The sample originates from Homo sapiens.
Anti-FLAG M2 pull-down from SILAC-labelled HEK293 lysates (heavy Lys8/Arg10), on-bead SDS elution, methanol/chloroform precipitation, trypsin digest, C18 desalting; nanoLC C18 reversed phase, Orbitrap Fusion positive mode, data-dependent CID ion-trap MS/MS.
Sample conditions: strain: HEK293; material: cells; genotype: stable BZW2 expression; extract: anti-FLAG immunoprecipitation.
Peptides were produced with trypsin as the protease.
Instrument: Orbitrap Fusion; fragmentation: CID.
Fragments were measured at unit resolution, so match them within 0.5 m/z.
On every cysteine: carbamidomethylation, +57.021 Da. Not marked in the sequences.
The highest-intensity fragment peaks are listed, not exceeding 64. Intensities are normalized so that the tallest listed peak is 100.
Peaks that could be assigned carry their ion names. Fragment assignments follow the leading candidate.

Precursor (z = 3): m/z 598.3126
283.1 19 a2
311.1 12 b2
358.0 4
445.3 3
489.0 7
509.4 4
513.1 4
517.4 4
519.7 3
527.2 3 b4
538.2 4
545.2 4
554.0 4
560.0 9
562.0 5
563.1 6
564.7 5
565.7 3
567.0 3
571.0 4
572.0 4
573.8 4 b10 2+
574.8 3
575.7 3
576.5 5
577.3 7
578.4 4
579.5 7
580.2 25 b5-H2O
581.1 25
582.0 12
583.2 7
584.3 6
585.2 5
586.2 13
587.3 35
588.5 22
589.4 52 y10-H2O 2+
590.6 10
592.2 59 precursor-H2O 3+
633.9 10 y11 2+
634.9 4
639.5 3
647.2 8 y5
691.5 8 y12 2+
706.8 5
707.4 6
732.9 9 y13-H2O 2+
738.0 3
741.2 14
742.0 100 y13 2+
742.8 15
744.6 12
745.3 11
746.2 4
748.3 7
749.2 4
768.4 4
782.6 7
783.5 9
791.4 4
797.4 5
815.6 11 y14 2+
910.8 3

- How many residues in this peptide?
  Peptide length = 15 residues.

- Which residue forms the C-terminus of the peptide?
  Residue: arginine (R).

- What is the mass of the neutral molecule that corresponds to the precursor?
  1791.916 Da, which is the difference m/z − 1.00728 multiplied by 3.

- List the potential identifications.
  YFTDAGLK[+8.0142]ELSDFLR[+10.0083]
Assignment confidence: 0.99

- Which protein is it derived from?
  eIF5-mimic protein 1 (BZW2, Q9Y6E2), residues 233 to 247.

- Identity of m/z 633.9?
  Ion y11 2+ is the peak at m/z 633.9: the last 11 residues (AGLKELSDFLR), charge 2+.